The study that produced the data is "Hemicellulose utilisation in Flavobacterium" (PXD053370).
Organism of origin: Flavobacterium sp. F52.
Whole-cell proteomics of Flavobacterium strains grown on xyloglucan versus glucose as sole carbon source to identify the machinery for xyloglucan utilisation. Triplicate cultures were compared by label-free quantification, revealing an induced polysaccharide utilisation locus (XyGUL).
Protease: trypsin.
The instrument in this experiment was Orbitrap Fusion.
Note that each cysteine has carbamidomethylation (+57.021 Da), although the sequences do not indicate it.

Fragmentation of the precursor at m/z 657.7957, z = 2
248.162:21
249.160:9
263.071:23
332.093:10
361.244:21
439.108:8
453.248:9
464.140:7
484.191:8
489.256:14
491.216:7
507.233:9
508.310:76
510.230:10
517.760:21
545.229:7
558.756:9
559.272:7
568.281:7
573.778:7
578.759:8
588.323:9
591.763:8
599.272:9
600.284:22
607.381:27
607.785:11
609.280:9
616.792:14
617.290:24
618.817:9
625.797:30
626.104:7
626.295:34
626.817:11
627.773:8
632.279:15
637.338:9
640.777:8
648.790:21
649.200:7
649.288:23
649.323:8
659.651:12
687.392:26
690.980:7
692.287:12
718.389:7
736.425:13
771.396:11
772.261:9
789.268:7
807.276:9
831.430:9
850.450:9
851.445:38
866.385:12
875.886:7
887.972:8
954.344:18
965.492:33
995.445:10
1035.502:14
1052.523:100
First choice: DM[+15.9949]SNDEVFITK
P(correct): 99%
Lower-ranked matches: none close
Mods: oxidation on M2; Precursor mass error: -3.1 ppm; Bonds covered: 9 of 10; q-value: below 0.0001; Protein match: 50S ribosomal protein L31 (rpmE2, A0A1G5JGV3); Precursor neutral mass: 1313.577 Da
Ion assignments: 248.162 -> y2 | 361.244 -> y3 | 508.310 -> y4 | 607.381 -> y5 | 736.425 -> y6 | 851.445 -> y7 | 965.492 -> y8 | 1052.523 -> y9 | 600.284 -> y10^2 | 263.071 -> b2 | 464.140 -> b4 | 807.276 -> b7 | 954.344 -> b8 | 1035.502 -> y9-17 | 517.760 -> y9-18^2 | 568.281 -> y10-64^2 | 591.763 -> y10-17^2 | 332.093 -> b3-18 | 789.268 -> b7-18 | 625.797 -> parent-64^2 | 648.790 -> parent-18^2 | 649.288 -> parent-17^2 | 491.216 -> internal-DEVF | 626.295 -> parent-64^2 13C
Probable second peptide in the scan: RFNAVVYKEENLYGDR/3 at m/z 658.33, with 489.256 -> b4 | 510.230 -> y4 | 588.323 -> b5 | 687.392 -> b6 | 850.450 -> b7 | 995.445 -> y8